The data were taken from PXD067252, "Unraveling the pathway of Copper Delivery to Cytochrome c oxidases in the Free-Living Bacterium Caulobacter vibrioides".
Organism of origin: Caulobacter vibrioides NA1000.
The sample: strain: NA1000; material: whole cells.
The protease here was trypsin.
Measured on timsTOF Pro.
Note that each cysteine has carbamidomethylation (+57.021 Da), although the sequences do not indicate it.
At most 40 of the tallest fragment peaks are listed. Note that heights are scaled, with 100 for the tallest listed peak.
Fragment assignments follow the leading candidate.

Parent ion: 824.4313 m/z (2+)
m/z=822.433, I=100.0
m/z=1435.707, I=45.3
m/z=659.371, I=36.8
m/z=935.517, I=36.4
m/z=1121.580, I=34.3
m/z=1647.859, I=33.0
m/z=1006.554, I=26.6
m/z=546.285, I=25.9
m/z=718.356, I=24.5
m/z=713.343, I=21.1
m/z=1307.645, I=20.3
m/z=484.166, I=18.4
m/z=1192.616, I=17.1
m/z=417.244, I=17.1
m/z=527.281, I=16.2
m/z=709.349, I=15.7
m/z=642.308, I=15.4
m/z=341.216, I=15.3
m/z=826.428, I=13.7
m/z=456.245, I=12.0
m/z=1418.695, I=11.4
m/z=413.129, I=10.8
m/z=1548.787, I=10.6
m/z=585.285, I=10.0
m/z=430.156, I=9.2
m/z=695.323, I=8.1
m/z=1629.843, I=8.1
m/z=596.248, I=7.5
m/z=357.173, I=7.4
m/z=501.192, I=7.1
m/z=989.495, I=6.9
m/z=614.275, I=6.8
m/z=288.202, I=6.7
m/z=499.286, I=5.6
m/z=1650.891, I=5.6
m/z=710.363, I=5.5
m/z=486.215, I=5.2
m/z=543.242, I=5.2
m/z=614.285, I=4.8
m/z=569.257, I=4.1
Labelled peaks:
mz,ion
288.202,y2
417.244,y3
546.285,y4
659.371,y5
822.433,y6
935.517,y7
1006.554,y8
1121.580,y9
1192.616,y10
1307.645,y11
1435.707,y12
718.356,y12²⁺
1548.787,y13
341.216,b3
456.245,b4
527.281,b5
642.308,b6
713.343,b7
826.428,b8
989.495,b9
709.349,y12-H2O²⁺
499.286,a5
1647.859,precursor
357.173,int LQD
430.156,int QDAD
What it could be: {"VLQDADAIYLEEIR": 0.99}
PTMs: none | Elemental formula: C73H118N18O25 | Theoretical neutral mass: 1646.8516 Da | Cleavages seen: 12 of 13 | From protein: GMP synthase [glutamine-hydrolyzing] (guaA, B8GVI7) | Protein positions: 418-431